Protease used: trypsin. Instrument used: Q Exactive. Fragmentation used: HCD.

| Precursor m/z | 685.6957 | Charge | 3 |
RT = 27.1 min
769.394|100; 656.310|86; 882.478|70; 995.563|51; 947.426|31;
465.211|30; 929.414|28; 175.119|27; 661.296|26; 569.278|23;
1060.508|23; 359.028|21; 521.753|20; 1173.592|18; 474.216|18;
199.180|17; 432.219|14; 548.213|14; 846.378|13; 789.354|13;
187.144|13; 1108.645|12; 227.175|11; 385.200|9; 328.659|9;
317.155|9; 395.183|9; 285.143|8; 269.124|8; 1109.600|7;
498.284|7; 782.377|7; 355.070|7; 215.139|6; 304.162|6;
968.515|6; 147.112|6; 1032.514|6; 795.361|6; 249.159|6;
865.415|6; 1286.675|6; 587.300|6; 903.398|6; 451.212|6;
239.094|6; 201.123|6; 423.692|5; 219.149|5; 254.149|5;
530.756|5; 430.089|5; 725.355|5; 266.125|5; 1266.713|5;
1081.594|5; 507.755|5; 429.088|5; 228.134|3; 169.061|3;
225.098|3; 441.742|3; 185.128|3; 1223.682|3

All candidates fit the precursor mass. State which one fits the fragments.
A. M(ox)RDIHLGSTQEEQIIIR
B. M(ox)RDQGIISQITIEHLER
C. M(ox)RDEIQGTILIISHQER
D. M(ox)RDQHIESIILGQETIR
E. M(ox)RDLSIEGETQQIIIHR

C fits best.

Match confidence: high
Annotation: 769.394: y6, 656.310: y5, 882.478: y7, 995.563: y8, 947.426: b8, 465.211: b8-H2O 2+, 929.414: b8-H2O, 175.119: y1, 661.296: b5, 569.278: y4, 1060.508: b9, 521.753: b9-H2O 2+, 1173.592: b10, 474.216: b8 2+, 199.180: int. IL-CO, 432.219: y3, 548.213: b4, 846.378: b7, 789.354: b6, 187.144: int. TI-CO, 1108.645: y9, 227.175: int. IL, 385.200: y6 2+, 328.659: y5 2+, 395.183: b6 2+, 285.143: y4 2+, 1109.600: b10-CH4SO, 498.284: y8 2+, 782.377: b7-CH4SO, 215.139: int. TI, 304.162: y2, 1032.514: a9, 1286.675: b11, 587.300: b10 2+, 201.123: int. IS, 423.692: b7 2+, 530.756: b9 2+, 725.355: b6-CH4SO, 266.125: int. HQ, 1266.713: y11, 225.098: int. SH, 441.742: y7 2+